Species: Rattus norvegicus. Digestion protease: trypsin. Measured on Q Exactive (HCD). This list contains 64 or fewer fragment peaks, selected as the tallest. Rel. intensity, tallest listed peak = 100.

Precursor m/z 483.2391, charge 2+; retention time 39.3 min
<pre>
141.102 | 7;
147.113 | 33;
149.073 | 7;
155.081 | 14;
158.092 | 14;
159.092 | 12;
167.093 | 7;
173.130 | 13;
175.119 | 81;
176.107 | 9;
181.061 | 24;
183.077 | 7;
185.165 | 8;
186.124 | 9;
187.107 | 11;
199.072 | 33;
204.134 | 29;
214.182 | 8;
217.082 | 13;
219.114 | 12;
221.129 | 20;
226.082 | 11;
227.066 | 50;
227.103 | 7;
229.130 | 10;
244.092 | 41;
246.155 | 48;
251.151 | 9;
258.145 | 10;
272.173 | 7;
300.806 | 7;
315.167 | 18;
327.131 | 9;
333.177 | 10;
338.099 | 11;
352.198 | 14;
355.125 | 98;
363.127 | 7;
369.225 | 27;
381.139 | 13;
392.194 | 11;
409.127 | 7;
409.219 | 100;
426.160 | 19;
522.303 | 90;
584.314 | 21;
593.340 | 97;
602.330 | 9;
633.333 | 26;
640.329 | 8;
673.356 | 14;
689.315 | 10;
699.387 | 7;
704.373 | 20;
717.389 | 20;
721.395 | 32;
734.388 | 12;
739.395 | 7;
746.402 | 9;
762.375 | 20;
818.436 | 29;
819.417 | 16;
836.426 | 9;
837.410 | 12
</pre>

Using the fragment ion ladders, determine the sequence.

The precursor at m/z 483.2391, charge 2+, has a neutral mass of 964.464 Da.

y-ion series, C-terminus onward, starting at 19.018 (water plus a proton):
y1 175.119: +156.101 = R
y2 246.155: +71.036 = A
y3 409.219: +163.064 = Y
y4 522.303: +113.084 = L/I
y5 593.340: +71.037 = A
y6 721.395: +128.055 = Q
y7 836.426: +115.031 = D
Difference between MH+ and the last y ion: 129.04 = E

With a calculated mass of 964.461 Da, EDQALYAR is the matched peptide. The mass differences alone cannot distinguish L from I.

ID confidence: 99%
Peak assignments: y1-NH3 158.092, y1 175.119, a2 217.082, b2-H2O 227.066, y2-NH3 229.130, int(DQ) 244.092, y2 246.155, b3-H2O 355.125, y3-NH3 392.194, y3 409.219, b4-H2O 426.160, y4 522.303, y5 593.340, y6-NH3 704.373, y6 721.395, y7 836.426